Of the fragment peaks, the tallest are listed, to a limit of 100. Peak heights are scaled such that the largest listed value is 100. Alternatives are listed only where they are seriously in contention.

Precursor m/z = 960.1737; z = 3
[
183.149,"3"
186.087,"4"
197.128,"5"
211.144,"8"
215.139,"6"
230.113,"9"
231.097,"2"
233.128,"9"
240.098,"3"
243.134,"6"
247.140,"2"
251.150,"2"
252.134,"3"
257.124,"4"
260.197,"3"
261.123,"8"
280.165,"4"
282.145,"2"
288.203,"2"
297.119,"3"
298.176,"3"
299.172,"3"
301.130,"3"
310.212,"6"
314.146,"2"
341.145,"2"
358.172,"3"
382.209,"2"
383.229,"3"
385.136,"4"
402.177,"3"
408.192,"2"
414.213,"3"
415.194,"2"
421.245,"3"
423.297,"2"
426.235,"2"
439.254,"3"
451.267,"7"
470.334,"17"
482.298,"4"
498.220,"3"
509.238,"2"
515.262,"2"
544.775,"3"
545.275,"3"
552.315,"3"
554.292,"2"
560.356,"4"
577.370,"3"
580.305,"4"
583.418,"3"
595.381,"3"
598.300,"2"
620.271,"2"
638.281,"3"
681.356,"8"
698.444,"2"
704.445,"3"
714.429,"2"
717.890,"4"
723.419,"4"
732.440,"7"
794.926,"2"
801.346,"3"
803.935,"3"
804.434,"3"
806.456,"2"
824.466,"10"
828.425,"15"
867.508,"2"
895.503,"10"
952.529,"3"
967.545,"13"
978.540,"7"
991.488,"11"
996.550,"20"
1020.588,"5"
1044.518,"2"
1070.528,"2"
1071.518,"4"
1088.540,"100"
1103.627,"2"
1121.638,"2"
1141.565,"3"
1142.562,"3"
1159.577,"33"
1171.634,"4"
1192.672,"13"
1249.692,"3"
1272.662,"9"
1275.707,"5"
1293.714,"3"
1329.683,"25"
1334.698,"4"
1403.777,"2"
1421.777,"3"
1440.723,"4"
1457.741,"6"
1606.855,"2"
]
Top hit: ATPLVLHYTPVTQQGLAPYFTEYIR
Probability correct: 99%
Could also be: none in contention
Mods: none
Chemical formula: C136H204N32O37
Calculated monoisotopic mass: 2877.5065 Da
Precursor error: -2.5 ppm
Matched intensity: 79%
Backbone bonds with an ion: 19 of 24
Source protein: Penicillin-binding protein 1 (ponA, Q8KFZ4)
Position in protein: 245-269
Taxon: Chlorobaculum tepidum
Order taken from the database: A1-L4, P10-V11, I24-R25
Ions assigned:
ion	m/z
int. PL-CO	183.149
int. QG	186.087
int. PV	197.128
int. PL	211.144
int. TQ	230.113
int. TE	231.097
int. PY-CO	233.128
int. LH	251.150
b3-H2O	252.134
int. QQ	257.124
int. PY	261.123
int. TPV-H2O	280.165
y4-NH3^2+	282.145
y2	288.203
int. TPV	298.176
int. QGL	299.172
int. HY	301.130
int. PLV	310.212
int. QQG	314.146
int. TQQ	358.172
b4	383.229
int. HYT	402.177
int. PYF	408.192
int. LHY	414.213
int. TQQG	415.194
int. PLVL	423.297
int. PVTQ	426.235
b8-H2O^2+	439.254
y3	451.267
b5	482.298
int. PYFT	509.238
int. LHYT	515.262
y8^2+	544.775
y8^2+ 13C	545.275
int. PVTQQ	554.292
int. PLVLH	560.356
b6-H2O	577.370
y4	580.305
b6	595.381
int. PYFTE	638.281
y5	681.356
a7	704.445
b7-H2O	714.429
int. PLVLHY	723.419
b7	732.440
b15-H2O^2+	794.926
int. PYFTEY	801.346
b15^2+	803.935
b15^2+ 13C	804.434
y6	828.425
a8	867.508
b8	895.503
b9-H2O	978.540
y7	991.488
b9	996.550
y8-H2O	1070.528
y8-NH3	1071.518
y8	1088.540
y9-H2O	1141.565
y9-H2O 13C	1142.562
y9	1159.577
b11	1192.672
y10	1272.662
b12-H2O	1275.707
b12	1293.714
y11	1329.683
b13-H2O	1403.777
b13	1421.777
y12-NH3	1440.723
y12	1457.741
b15	1606.855
Probably mixed in: ELLTEYGFPGDDIPIIK (2+), giving b2 243.134, y2 260.197, y4 470.334, y5 583.418, y6 698.444, y9 967.545, y11 1171.634, y12 1334.698

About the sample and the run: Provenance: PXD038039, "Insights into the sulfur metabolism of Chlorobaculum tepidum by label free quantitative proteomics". The sample was sourced from Chlorobaculum tepidum TLS. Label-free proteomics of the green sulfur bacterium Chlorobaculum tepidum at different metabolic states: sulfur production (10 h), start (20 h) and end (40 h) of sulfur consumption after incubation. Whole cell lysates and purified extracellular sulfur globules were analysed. Recorded for this sample: material: whole cell lysate; time: 20 hours post incubation. Proteolytic enzyme: trypsin. Precursors were fragmented using HCD.